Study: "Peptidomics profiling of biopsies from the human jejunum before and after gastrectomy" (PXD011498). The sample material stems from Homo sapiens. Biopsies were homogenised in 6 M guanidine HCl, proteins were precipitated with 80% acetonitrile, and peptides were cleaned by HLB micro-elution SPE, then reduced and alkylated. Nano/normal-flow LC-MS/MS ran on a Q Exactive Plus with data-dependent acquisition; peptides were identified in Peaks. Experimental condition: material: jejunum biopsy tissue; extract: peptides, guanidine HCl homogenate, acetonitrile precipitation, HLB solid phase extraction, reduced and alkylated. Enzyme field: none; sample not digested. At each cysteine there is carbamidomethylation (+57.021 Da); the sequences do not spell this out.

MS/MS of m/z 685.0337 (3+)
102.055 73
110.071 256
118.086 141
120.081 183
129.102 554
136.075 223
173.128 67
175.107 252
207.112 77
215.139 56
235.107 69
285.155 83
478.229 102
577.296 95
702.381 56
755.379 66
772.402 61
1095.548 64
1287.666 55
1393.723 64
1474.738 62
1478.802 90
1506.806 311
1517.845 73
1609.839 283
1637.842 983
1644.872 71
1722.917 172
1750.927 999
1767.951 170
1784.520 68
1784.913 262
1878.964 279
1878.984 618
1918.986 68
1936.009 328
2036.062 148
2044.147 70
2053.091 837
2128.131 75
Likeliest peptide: YAKDVKFGADARALMLQGV (prob. 0.99)
Modifications: none; Elemental formula: C92H149N25O26S; Monoisotopic mass: 2052.0826 Da; Mass error: -1.6 ppm; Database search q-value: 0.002; Protein match: 60 kDa heat shock protein, mitochondrial (HSPD1, P10809); Location: 26-44; Species: Homo sapiens; Order taken from the database: Y1-A2, K3-D4, K6-D10, A11-A13
Labelled peaks:
  118.086 y1
  175.107 y2
  235.107 b2
  478.229 b4
  577.296 b5
  1095.548 b10
  1393.723 b13
  1506.806 b14
  1637.842 b15
  1750.927 b16
  1878.984 b17
  1936.009 b18
  285.155 y3-H2O
  1918.986 b18-NH3
  207.112 a2
  1478.802 a14
  1609.839 a15
  2053.091 p
  120.081 immonium F
  136.075 immonium Y